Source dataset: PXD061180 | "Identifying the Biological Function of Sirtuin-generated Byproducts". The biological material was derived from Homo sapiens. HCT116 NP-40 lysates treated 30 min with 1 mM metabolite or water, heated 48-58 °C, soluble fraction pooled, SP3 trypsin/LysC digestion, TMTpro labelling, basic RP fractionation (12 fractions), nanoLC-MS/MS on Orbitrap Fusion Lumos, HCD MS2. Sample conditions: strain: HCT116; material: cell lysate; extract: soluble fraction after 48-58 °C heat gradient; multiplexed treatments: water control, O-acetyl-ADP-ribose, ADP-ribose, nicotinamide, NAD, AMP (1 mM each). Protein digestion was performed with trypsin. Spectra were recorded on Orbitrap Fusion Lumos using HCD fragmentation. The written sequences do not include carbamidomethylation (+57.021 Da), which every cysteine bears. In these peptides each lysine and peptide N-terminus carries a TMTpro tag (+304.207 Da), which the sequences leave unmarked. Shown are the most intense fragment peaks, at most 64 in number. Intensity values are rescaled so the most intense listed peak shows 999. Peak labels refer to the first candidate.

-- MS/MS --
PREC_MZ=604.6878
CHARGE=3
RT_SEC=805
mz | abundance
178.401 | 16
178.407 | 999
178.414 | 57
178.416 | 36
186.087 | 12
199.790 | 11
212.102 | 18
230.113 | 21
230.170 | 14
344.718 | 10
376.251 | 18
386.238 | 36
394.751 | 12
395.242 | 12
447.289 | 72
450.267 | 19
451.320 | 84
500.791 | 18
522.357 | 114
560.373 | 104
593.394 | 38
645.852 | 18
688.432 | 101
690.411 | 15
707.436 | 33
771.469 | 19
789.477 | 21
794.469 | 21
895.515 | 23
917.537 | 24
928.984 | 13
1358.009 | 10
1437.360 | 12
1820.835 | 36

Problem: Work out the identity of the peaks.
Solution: 451.320 y1 +K | 522.357 y2 +A | 593.394 y3 +A | 707.436 y4 +N | 794.469 y5 +S | 895.515 y6 +T | 376.251 b1 +A | 447.289 b2 +A | 560.373 b3 +L | 688.432 b4 +Q | 789.477 b5 +T | 917.537 b6 +Q | 690.411 y4-NH3 | 771.469 b5-H2O

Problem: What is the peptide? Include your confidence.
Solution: AALQTQTSNAAK
Confidence: 99%

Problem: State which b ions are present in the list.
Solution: b1, b2, b3, b4, b5 and b6.

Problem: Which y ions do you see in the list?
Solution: y1, y2, y3, y4, y5 and y6.

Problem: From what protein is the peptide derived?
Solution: UDP-glucose:glycoprotein glucosyltransferase 1 (UGGT1, Q9NYU2), residues 816 to 827.